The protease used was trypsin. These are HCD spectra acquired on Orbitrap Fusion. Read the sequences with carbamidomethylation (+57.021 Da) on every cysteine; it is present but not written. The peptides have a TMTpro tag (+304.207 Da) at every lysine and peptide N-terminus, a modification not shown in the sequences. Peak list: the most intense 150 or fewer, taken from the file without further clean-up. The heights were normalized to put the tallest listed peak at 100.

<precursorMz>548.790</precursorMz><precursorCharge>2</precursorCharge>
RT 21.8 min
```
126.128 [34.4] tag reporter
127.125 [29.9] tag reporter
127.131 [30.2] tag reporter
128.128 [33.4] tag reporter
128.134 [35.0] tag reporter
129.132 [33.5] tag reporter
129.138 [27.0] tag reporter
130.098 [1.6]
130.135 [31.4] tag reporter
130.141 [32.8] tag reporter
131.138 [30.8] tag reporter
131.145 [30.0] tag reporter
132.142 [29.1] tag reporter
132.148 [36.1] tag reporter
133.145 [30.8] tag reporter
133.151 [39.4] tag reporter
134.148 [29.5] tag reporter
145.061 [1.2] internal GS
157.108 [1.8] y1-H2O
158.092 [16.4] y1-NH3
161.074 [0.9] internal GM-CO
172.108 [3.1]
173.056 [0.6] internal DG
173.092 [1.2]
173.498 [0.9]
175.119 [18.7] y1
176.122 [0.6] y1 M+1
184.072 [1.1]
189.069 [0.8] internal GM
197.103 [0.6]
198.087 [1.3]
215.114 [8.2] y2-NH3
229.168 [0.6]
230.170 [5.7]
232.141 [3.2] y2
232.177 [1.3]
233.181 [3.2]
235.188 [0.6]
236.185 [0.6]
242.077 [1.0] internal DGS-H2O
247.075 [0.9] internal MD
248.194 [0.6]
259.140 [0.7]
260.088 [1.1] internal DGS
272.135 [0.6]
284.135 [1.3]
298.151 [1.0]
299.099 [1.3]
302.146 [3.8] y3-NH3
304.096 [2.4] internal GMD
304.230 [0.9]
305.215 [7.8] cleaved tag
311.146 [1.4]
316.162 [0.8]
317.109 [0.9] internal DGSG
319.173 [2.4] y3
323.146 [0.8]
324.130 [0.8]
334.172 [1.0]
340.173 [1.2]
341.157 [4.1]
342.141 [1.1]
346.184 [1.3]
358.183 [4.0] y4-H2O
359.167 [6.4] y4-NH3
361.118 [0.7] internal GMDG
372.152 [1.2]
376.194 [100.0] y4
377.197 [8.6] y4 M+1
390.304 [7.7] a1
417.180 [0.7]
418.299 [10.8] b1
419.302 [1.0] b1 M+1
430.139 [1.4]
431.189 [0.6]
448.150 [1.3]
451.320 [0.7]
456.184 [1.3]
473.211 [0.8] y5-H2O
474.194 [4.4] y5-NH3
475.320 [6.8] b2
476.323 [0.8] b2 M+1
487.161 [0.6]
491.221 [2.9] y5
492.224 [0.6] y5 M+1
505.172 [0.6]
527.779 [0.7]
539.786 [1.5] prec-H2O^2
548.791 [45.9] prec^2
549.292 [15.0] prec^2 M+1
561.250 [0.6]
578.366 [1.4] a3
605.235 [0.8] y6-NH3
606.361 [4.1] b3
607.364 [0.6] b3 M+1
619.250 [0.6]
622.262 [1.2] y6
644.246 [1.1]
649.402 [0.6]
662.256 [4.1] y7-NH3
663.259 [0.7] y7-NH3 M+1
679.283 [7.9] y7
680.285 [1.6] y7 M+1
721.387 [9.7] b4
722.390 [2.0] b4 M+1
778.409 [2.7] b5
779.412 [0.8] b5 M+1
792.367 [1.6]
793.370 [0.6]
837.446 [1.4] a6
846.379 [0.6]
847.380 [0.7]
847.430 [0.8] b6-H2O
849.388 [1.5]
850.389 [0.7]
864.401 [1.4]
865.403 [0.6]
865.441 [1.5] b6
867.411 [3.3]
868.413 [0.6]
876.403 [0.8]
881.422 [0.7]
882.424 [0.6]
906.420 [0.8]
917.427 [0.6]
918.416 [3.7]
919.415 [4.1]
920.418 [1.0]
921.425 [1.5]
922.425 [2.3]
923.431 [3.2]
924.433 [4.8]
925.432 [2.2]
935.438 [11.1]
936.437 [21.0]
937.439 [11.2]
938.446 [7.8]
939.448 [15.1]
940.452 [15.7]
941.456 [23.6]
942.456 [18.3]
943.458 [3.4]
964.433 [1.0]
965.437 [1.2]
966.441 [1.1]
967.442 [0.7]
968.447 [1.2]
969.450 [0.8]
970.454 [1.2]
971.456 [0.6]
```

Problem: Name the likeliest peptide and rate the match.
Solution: IGMDGSGR
Match probability: 0.99

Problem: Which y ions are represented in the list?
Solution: y1, y2, y3, y4, y5, y6 and y7.

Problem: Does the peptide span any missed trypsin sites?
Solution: Zero missed sites.

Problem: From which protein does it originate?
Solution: Prolow-density lipoprotein receptor-related protein 1 (Lrp1, G3V928), residues 3174 to 3181.

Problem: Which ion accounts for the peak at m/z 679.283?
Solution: The peak at m/z 679.283 belongs to y7, i.e. the last 7 residues (GMDGSGR), charge 1+.